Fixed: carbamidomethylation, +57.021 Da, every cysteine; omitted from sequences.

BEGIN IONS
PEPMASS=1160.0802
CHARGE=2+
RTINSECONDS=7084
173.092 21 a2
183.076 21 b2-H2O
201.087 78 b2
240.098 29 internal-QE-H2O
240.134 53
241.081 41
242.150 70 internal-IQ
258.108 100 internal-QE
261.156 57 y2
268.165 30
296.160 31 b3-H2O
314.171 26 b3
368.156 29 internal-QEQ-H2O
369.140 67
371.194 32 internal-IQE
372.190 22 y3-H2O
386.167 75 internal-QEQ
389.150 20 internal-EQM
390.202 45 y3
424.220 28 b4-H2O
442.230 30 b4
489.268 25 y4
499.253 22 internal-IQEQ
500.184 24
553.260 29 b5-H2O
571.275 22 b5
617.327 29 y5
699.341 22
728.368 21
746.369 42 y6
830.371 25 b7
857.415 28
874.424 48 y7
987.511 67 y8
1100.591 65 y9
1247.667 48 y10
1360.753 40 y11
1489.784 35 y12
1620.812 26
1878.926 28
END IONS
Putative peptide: EAIQEQMELFLLQEQVEKN
ID confidence: 0.99
Elemental formula: C101H163N25O35S | Calculated mass: 2318.1464 Da | Precursor mass error: -0.2 ppm | Explained intensity: 78% | Bond coverage: 15 of 18 | Source protein: ATP synthase subunit alpha, chloroplastic (atpA, Q2PMS8) | Position in protein: 492-510 | Neutral mass: 2318.146 Da | Order taken from the database: E1-A2, Q6-M7, K18-N19

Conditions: Species sampled: Glycine max. Sample conditions: material: leaf; setting: growth chamber, vermiculite; time: 28 days after planting. The proteins were cleaved with trypsin. The instrument was Q Exactive HF.